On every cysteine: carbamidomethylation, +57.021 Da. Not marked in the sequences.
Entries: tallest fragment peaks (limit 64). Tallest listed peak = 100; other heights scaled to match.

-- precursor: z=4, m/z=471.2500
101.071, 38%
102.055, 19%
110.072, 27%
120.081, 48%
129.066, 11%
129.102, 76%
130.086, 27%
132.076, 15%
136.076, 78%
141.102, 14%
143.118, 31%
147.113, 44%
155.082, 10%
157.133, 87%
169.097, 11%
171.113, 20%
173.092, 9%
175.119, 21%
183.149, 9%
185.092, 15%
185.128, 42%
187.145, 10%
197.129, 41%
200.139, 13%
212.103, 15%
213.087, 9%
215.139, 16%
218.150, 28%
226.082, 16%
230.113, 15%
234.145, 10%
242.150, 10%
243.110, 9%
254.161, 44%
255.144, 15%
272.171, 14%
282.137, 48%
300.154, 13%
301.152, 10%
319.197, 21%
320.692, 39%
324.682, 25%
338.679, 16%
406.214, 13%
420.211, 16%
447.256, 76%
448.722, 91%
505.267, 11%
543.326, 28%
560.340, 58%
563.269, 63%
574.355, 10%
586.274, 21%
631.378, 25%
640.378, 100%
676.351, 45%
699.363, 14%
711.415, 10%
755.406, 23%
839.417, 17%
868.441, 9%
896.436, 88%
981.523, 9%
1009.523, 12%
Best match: RPHGDIYGINQALGATAK (90%)
Mods: none | Molecular formula: C82H132N26O25 | Monoisotopic mass: 1880.9857 Da | Precursor mass error: -7.9 ppm | Matched intensity: 61% | Protein match: Diacylglycerol kinase alpha (DGKA, P23743) | Location: 617-634 | Order taken from the database: R1-P2, H3-D5, N10-Q11, G14-A15
Labelled peaks:
ion	m/z
y1	147.11
y2	218.15
y3	319.20
y5	447.26
y6	560.34
y7	631.38
b2	254.16
b5	563.27
b5²⁺	282.14
b6	676.35
b6²⁺	338.68
b7	839.42
b7²⁺	420.21
b8	896.44
b8²⁺	448.72
b9	1009.52
b9²⁺	505.27
b17²⁺	868.44
y1-H2O	129.10
y1-NH3	130.09
y2-H2O	200.14
a9	981.52
GA internal	129.07
GI-CO internal	143.12
AT-H2O internal	155.08
GI internal	171.11
AT internal	173.09
GAT-H2O internal	212.10
GAT internal	230.11
ALG internal	242.15
NQ internal	243.11
GATA internal	301.15
immonium Q	101.07
immonium H	110.07
immonium Y	136.08
Probably mixed in: ALDPASLPR (2+), giving y1 175.12, b2 185.13, y2 272.17, b3 300.15, y5 543.33, y6 640.38, y7 755.41

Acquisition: The sample under study is from Homo sapiens. Conditions of this sample: material: peripheral blood mononuclear cells; treatment: inflammatory stimulation; extract: cytoplasmic protein fraction; method: Q Exactive, shotgun LC-MS/MS. Digestion enzyme: trypsin. Frag. method: HCD.